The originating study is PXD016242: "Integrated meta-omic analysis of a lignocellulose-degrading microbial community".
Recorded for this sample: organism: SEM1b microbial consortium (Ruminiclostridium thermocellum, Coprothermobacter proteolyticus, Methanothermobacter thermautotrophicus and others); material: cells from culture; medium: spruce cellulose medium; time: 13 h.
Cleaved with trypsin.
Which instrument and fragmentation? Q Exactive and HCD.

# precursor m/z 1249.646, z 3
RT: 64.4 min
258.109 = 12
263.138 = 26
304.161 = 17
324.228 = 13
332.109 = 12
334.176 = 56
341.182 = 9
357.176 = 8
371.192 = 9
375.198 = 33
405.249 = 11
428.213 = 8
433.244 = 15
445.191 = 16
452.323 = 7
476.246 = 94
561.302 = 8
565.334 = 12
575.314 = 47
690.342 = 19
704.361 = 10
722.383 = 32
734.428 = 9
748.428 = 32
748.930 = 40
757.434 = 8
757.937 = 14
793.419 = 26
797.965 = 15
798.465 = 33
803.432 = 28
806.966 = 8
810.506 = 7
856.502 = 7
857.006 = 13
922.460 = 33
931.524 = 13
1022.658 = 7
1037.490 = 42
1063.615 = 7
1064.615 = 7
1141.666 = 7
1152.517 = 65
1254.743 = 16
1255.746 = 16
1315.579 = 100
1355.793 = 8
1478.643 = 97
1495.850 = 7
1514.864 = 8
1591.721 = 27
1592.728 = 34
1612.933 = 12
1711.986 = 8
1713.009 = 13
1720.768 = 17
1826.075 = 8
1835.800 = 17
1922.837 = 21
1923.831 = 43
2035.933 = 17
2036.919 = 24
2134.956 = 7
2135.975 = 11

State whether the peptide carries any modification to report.
No.

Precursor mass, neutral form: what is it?
3745.916 Da, obtained as 3 × (m/z − 1.00728).

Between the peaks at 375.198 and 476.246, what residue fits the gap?
That is a gap of 101.048, so it matches threonine (T) (residue mass 101.048).

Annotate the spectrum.
304.161 y2; 375.198 y3; 476.246 y4; 575.314 y5; 722.383 y6; 793.419 y7; 922.460 y8; 1037.490 y9; 1152.517 y10; 1315.579 y11; 1478.643 y12; 1591.721 y13; 1720.768 y14; 1835.800 y15; 1922.837 y16; 263.138 b2; 334.176 b3; 433.244 b4; 561.302 b5; 690.342 b6; 803.432 b7; 931.524 b8; 1141.666 b10; 1254.743 b11; 1355.793 b12; 757.434 b14++; 1612.933 b15; 806.966 b15++; 1711.986 b16; 856.502 b16++; 1495.850 b14-H2O; 748.428 b14-H2O++; 797.965 b15-H2O++; 405.249 a4; 258.109 internal-QE; 324.228 internal-PLI; 332.109 internal-SDE; 357.176 internal-VQE; 371.192 internal-QEL; 428.213 internal-AVQE; 445.191 internal-LSDE; 452.323 internal-LKPL; 748.930 b14-H2O++ isotope; 757.937 b14++ isotope; 857.006 b16++ isotope; 1255.746 b11 isotope; 1592.728 y13 isotope; 1923.831 y16 isotope

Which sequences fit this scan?
VYAVQELKPLITGTVVLSDELYYDDEAFVTAER
Confidence: high

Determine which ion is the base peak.
The m/z 1315.579 peak is y11, meaning the last 11 residues (YDDEAFVTAER), charge 1+.